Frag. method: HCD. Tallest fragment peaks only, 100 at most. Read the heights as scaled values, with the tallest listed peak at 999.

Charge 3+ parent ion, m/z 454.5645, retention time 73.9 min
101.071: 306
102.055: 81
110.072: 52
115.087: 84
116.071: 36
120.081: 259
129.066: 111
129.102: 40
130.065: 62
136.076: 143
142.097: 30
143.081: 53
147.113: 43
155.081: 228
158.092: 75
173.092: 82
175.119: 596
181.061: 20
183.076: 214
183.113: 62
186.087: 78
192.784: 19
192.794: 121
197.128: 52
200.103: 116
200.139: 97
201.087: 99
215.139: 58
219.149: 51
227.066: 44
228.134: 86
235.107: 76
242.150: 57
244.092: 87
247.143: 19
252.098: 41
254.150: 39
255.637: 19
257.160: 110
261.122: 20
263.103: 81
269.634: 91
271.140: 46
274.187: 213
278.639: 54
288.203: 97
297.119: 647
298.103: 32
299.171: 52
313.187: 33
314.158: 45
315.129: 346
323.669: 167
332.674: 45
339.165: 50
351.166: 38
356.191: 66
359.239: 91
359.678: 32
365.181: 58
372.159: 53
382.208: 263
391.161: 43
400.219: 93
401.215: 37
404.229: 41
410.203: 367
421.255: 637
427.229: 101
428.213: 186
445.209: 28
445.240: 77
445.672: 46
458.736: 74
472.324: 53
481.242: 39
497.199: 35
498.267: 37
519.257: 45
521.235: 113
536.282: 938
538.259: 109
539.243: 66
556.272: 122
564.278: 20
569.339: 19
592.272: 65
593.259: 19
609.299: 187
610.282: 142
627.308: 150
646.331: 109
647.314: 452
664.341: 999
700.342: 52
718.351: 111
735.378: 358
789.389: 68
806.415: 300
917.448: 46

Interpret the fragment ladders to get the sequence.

Converting the precursor at m/z 454.5645 (3+) to neutral mass gives 1360.672 Da.

We read the y series from the C-terminus, starting from water plus a proton (19.018):
y1 175.119: +156.101 = R
y2 274.187: +99.068 = V
y3 421.255: +147.068 = F
y4 536.282: +115.027 = D
y5 664.341: +128.059 = Q
y6 735.378: +71.037 = A
y7 806.415: +71.037 = A
From the last y ion to the intact peptide (MH+): 555.26 = unidentified residues

Take a proton (1.007) as the start and read the b series from the N-terminus:
b2 201.087: +200.080 = a gap consistent with A + E
b3 315.129: +114.042 = N
b4 428.213: +113.084 = L/I
b5 556.272: +128.059 = Q
b6 627.308: +71.036 = A

Combined: {200.080}NLQAAQDFVR. These steps give only the mass of each gap. Read L as L or I.

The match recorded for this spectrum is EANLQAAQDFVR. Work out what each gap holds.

200.080 = EA (calculated 200.080)
The whole peptide comes to 1360.674 Da, against 1360.672 measured.

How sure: 0.99
Marked peaks:
y1: 175.119
y2: 274.187
y3: 421.255
y4: 536.282
y5: 664.341
y5++: 332.674
y6: 735.378
y7: 806.415
b2: 201.087
b3: 315.129
b4: 428.213
b5: 556.272
b6: 627.308
y1-NH3: 158.092
y2-NH3: 257.160
y3-NH3: 404.229
y4-NH3: 519.257
y5-H2O: 646.331
y5-NH3: 647.314
y5-H2O++: 323.669
y6-NH3: 718.351
y6-NH3++: 359.678
y7-NH3: 789.389
y8-NH3: 917.448
y8-H2O++: 458.736
b2-H2O: 183.076
b3-H2O: 297.119
b3-NH3: 298.103
b4-H2O: 410.203
b5-H2O: 538.259
b5-NH3: 539.243
b6-H2O: 609.299
b6-NH3: 610.282
a1: 102.055
a2: 173.092
a4: 400.219
internal AA-CO: 115.087
internal AA: 143.081
internal AN: 186.087
internal QA: 200.103
internal NL-CO: 200.139
internal FV-CO: 219.149
internal NL: 228.134
internal DF-CO: 235.107
internal LQ: 242.150
internal QD: 244.092
internal FV: 247.143
internal DF: 263.103
internal QAA: 271.140
internal ANL: 299.171
internal LQA: 313.187
internal NLQ: 356.191
internal QDF: 391.161
internal ANLQ: 427.229
imm Q: 101.071
imm F: 120.081